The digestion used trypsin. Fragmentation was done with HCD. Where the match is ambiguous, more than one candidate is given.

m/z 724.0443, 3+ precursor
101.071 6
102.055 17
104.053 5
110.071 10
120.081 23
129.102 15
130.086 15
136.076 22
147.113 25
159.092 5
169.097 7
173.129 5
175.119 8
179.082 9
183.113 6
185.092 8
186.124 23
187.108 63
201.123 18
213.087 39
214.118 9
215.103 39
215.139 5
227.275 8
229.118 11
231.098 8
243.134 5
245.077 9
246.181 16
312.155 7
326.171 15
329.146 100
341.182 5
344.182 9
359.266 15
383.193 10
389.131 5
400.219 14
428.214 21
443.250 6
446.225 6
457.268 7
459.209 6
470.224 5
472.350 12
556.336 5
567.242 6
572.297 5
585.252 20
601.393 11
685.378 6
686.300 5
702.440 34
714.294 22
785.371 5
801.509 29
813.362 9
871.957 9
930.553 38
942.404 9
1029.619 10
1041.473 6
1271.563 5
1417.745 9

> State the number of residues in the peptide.
20 residues.

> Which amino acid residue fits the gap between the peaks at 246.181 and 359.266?
A gap of 113.085 fits leucine or isoleucine (L/I), residue mass 113.084.

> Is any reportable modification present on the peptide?
No modifications to list.

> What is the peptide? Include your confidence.
DVNVPDIGSDEVEVTEILVK (99%)

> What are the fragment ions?
* 102.055 = immonium E
* 129.102 = y1-H2O
* 130.086 = y1-NH3
* 147.113 = y1
* 173.129 = VT-CO internal
* 183.113 = VT-H2O internal
* 185.092 = PD-CO internal
* 186.124 = VN-CO internal
* 187.108 = a2
* 201.123 = VT internal
* 213.087 = PD internal
* 214.118 = VN internal
* 215.103 = b2
* 215.139 = EI-CO internal
* 229.118 = DI internal
* 231.098 = TE internal
* 243.134 = EI internal
* 245.077 = DE internal
* 246.181 = y2
* 312.155 = VPD internal
* 326.171 = PDI internal
* 329.146 = b3
* 344.182 = TEI internal
* 359.266 = y3
* 383.193 = PDIG internal
* 389.131 = GSDE internal
* 400.219 = a4
* 428.214 = b4
* 443.250 = VTEI internal
* 457.268 = y8-NH3^2+
* 459.209 = EVTE internal
* 470.224 = PDIGS internal
* 472.350 = y4
* 585.252 = PDIGSD internal
* 601.393 = y5
* 702.440 = y6
* 801.509 = y7
* 871.957 = y16^2+
* 930.553 = y8
* 1029.619 = y9
* 1417.745 = y13

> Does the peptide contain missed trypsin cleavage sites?
Missed cleavages: none.